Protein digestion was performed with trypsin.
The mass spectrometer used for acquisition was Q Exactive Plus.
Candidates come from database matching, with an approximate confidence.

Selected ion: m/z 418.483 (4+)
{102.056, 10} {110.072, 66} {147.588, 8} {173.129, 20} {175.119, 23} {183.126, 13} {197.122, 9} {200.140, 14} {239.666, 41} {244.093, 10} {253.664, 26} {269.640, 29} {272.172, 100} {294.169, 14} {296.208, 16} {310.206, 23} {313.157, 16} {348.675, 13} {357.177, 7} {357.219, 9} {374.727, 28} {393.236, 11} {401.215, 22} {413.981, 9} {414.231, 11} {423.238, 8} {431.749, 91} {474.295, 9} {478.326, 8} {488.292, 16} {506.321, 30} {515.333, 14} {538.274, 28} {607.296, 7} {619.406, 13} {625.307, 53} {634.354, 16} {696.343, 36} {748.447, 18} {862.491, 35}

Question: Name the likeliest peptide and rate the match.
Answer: HRVILENIASHEPR, probability 99%

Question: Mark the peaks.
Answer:
y1	175.119
y2	272.172
y3	401.215
y4	538.274
y4^2+	269.640
y5	625.307
y5^2+	313.157
y6	696.343
y6^2+	348.675
b2	294.169
b2^2+	147.588
b3	393.236
b3^2+	197.122
b4	506.321
b4^2+	253.664
b5	619.406
b5^2+	310.206
b6	748.447
b6^2+	374.727
b7	862.491
b7^2+	431.749
b8^2+	488.292
y5-H2O	607.296
b7-NH3^2+	423.238
a4	478.326
precursor-H2O^4+	413.981
precursor-NH3^4+	414.231
int EN	244.093
int LEN	357.177
immonium E	102.056
immonium H	110.072

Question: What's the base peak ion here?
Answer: That peak, m/z 272.172, is y2: the last 2 residues (PR), charge 1+.

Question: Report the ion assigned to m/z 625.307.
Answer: The identity of the m/z 625.307 peak is y5: the last 5 residues (SHEPR), charge 1+.